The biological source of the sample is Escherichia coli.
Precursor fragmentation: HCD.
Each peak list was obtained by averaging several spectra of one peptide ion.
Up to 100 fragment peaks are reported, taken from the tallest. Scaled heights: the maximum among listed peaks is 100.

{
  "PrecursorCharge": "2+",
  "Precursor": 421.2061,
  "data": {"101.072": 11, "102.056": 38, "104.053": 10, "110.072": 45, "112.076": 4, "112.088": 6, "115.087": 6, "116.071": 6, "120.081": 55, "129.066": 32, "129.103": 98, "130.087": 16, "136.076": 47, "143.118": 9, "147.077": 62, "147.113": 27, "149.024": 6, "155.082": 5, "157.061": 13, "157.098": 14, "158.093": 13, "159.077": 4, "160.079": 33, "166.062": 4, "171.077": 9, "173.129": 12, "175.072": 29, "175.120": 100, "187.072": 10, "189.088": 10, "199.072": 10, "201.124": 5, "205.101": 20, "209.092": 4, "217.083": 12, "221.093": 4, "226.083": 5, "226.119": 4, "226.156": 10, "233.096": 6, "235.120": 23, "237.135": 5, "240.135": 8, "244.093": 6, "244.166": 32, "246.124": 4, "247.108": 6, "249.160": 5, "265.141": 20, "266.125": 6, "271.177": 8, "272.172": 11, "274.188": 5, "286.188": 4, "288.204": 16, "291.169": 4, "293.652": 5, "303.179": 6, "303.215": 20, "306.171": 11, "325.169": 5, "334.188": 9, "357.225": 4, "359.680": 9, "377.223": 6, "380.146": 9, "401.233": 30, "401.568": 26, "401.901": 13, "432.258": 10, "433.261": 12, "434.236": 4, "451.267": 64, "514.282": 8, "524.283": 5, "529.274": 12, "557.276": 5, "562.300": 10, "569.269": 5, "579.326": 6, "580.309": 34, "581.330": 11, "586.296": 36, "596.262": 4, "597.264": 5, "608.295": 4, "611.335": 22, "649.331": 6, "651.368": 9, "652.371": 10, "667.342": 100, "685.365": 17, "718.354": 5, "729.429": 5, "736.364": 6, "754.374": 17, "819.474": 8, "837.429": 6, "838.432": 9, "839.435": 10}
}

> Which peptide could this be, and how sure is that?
{"SSSEYIR": 0.99}

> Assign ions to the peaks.
102.056 [imm(E)], 112.088 [imm(R-NH3)], 136.076 [imm(Y)], 147.077 [a2], 157.061 [b2-H2O], 158.093 [y1-NH3], 175.072 [b2], 175.120 [y1], 244.093 [b3-H2O], 271.177 [y2-NH3], 288.204 [y2], 325.169 [y5-H2O^2], 380.146 [SEY internal], 433.261 [y3-H2O], 434.236 [y3-NH3], 451.267 [y3], 562.300 [y4-H2O], 580.309 [y4], 649.331 [y5-H2O], 667.342 [y5], 736.364 [y6-H2O], 754.374 [y6]

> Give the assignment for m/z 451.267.
The ion observed at m/z 451.267 is y3. It represents the last 3 residues (YIR), charge 1+.

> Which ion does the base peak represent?
Peak m/z 175.120 -> y1: the last residue (R), charge 1+.